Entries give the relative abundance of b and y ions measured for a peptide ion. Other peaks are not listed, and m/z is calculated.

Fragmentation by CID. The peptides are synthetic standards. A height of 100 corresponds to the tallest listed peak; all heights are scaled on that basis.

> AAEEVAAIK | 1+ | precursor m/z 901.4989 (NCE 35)
642.31 / 100 b7+
755.39 / 48 b8+
571.27 / 33 b6+
402.27 / 16 y4+
630.38 / 14 y6+
501.34 / 12 y5+
500.24 / 10 b5+
401.17 / 9 b4+
331.23 / 4 y3+
759.42 / 3 y7+
830.46 / 2 y8+
272.12 / 1 b3+

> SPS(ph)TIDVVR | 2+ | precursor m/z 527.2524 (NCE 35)
488.28 / 100 y4+
483.74 / 68 y8++
601.37 / 49 y5+
373.26 / 48 y3+
702.41 / 44 y6+
185.09 / 43 b2+
274.19 / 31 y2+
869.41 / 28 y7+
435.21 / 27 y7++
175.12 / 20 y1+
681.25 / 20 b6+
566.22 / 9 b5+
301.19 / 8 y5++
453.14 / 7 b4+
352.09 / 6 b3+
879.39 / 6 b8+
244.65 / 5 y4++
780.32 / 5 b7+

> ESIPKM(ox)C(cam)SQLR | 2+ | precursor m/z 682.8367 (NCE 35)
518.26 / 100 y8++
1035.51 / 19 y8+
618.32 / 10 y10++
810.36 / 8 y6+
574.80 / 6 y9++
663.32 / 4 y5+
469.73 / 3 y7++
503.29 / 2 y4+
938.45 / 2 y7+

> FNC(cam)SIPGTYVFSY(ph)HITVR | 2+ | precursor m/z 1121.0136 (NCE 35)
1619.76 / 100 y13+
1102.51 / 48 y8+
810.38 / 42 y13++
1364.64 / 10 y10+
955.44 / 9 y7+
1201.58 / 9 y9+
622.27 / 7 b5+
1522.71 / 6 y12+
990.46 / 5 y16++
1040.45 / 5 b9+
625.38 / 4 y5+
866.93 / 4 y14++
1465.69 / 4 y11+
422.15 / 3 b3+
488.32 / 3 y4+
761.86 / 3 y12++
868.41 / 3 y6+
1866.79 / 3 b15+
375.24 / 2 y3+
509.18 / 2 b4+
733.35 / 2 y11++
877.39 / 2 b8+
910.44 / 2 y15++
1033.96 / 2 b17++
1047.48 / 2 y17++
1286.59 / 2 b11+
984.42 / 1 b16++
1373.62 / 1 b12+
1616.65 / 1 b13+
1753.71 / 1 b14+
1819.88 / 1 y15+

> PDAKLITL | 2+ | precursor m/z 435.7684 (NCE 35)
370.22 / 100 b7++
638.39 / 85 b6+
233.15 / 69 y2+
658.45 / 66 y6+
739.43 / 64 b7+
773.48 / 53 y7+
412.22 / 46 b4+
213.09 / 28 b2+
525.30 / 18 b5+
132.10 / 17 y1+
587.41 / 15 y5+
284.12 / 10 b3+
319.70 / 7 b6++
346.23 / 5 y3+
459.32 / 3 y4+
329.73 / 2 y6++
387.24 / 2 y7++
263.16 / 1 b5++

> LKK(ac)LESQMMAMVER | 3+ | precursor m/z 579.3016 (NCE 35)
605.31 / 100 y5+
534.27 / 78 y4+
736.35 / 62 y6+
566.30 / 44 b9++
601.82 / 39 b10++
867.39 / 37 y7+
403.23 / 33 y3+
500.78 / 31 b8++
606.26 / 23 y10++
435.26 / 22 b7++
434.20 / 18 y7++
541.74 / 17 y9++
654.42 / 17 b5+
716.87 / 15 b12++
747.86 / 15 y12++
869.51 / 15 b7+
1000.55 / 15 b8+
667.34 / 14 b11++
304.16 / 12 y2+
525.38 / 12 b4+
368.68 / 10 y6++
781.39 / 8 b13++
412.29 / 7 b3+
741.45 / 7 b6+
242.19 / 6 b2+
498.23 / 5 y8++
811.91 / 5 y13++
175.12 / 4 y1+
662.81 / 4 y11++
267.64 / 3 y4++
263.19 / 2 b4++
327.71 / 2 b5++
371.23 / 2 b6++
1202.63 / 2 b10+

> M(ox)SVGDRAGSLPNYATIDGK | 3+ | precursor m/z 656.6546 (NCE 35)
489.75 / 100 y9++
817.91 / 71 y16++
978.49 / 50 y9+
990.47 / 37 b10+
495.74 / 16 b10++
867.44 / 16 y17++
604.33 / 14 y6+
767.39 / 9 y7+
911.43 / 9 b18++
334.14 / 7 b3+
533.29 / 7 y5+
682.82 / 7 b13++
601.29 / 6 b12++
877.38 / 6 b9+
881.44 / 6 y8+
235.07 / 5 b2+
546.29 / 5 y10++
439.20 / 4 b9++
731.89 / 4 y14++
768.86 / 4 b15++
789.40 / 4 y15++
882.91 / 4 b17++
204.13 / 3 y2+
544.26 / 3 b11++
718.34 / 3 b14++
319.16 / 2 y3+
432.25 / 2 y4+
790.35 / 2 b8+
825.40 / 2 b16++
733.33 / 1 b7+

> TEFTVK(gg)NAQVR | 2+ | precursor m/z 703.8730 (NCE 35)
588.83 / 100 y9++
829.46 / 90 y6+
587.33 / 57 y5+
1029.58 / 29 y8+
928.53 / 26 y7+
473.28 / 20 y4+
402.25 / 19 y3+
820.42 / 18 b6+
1232.63 / 18 b10+
515.29 / 15 y8++
231.10 / 13 b2+
274.19 / 11 y2+
578.28 / 11 b5+
378.17 / 10 b3+
1005.50 / 10 b8+
479.21 / 9 b4+
1176.65 / 9 y9+
464.77 / 8 y7++
1133.56 / 8 b9+
934.46 / 6 b7+
415.24 / 5 y6++
653.35 / 4 y10++
567.28 / 1 b9++

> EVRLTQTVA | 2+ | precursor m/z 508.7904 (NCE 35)
464.27 / 100 b8++
414.73 / 7 b7++
828.46 / 7 b7+
727.41 / 4 b6+
189.12 / 2 y2+
385.22 / 2 b3+
290.17 / 1 y3+
418.23 / 1 y4+
498.30 / 1 b4+
599.35 / 1 b5+

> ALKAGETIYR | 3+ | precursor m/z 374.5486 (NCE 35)
469.26 / 100 y8++
338.18 / 81 y2+
157.12 / 28 b3++
451.27 / 26 y3+
185.13 / 25 b2+
276.66 / 25 y4++
570.32 / 18 b6+
671.37 / 18 b7+
384.26 / 16 b4+
525.80 / 14 y9++
552.31 / 14 y4+
285.67 / 12 b6++
336.19 / 12 b7++
369.69 / 11 y6++
392.73 / 11 b8++
226.14 / 9 y3++
313.22 / 5 b3+
405.21 / 4 y7++
441.28 / 4 b5+
474.26 / 4 b9++
175.12 / 2 y1+
341.18 / 2 y5++

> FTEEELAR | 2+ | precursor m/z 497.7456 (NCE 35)
746.37 / 100 y6+
488.28 / 75 y4+
249.12 / 32 b2+
617.33 / 32 y5+
424.21 / 20 y7++
246.16 / 14 y2+
359.24 / 14 y3+
847.42 / 14 y7+
636.25 / 9 b5+
373.69 / 7 y6++
175.12 / 5 y1+
378.17 / 5 b3+
507.21 / 5 b4+
749.34 / 5 b6+
820.37 / 2 b7+